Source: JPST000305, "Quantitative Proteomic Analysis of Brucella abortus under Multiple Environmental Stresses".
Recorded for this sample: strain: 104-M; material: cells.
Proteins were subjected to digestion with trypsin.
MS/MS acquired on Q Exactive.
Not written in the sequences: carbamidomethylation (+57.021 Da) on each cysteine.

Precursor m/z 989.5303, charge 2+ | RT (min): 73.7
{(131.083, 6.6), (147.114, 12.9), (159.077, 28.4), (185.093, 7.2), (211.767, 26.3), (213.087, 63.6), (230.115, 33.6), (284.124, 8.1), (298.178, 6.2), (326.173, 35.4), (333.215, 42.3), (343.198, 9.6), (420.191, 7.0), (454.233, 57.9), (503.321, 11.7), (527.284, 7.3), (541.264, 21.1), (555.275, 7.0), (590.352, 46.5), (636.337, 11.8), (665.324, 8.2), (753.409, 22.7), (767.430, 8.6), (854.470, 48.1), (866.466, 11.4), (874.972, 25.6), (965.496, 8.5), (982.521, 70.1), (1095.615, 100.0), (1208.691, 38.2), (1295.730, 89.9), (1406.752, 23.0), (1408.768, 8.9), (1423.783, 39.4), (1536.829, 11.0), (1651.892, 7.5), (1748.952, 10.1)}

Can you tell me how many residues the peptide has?
Residues: 19.

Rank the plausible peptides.
SAAPDLQSLLQTYSGISVK (firm, 99%)

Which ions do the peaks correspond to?
- a2+, 131.083
- y1+, 147.114
- b2+, 159.077
- internal-PD-CO, 185.093
- internal-PD, 213.087
- b3+, 230.115
- internal-APD, 284.124
- internal-PDL, 326.173
- y3+, 333.215
- internal-LQT, 343.198
- internal-PDLQ, 454.233
- y5+, 503.321
- a6+, 527.284
- internal-PDLQS, 541.264
- b6+, 555.275
- y6+, 590.352
- b7-H2O+, 665.324
- y7+, 753.409
- y8+, 854.470
- y16-NH3++, 866.466
- y16++, 874.972
- y9-NH3+, 965.496
- y9+, 982.521
- y10+, 1095.615
- y11+, 1208.691
- y12+, 1295.730
- y13-NH3+, 1406.752
- y13+, 1423.783
- y15+, 1651.892
- y16+, 1748.952

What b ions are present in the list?
b2, b3 and b6.

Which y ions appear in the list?
y1, y3, y5, y6, y7, y8, y9, y10, y11, y12, y13, y15 and y16.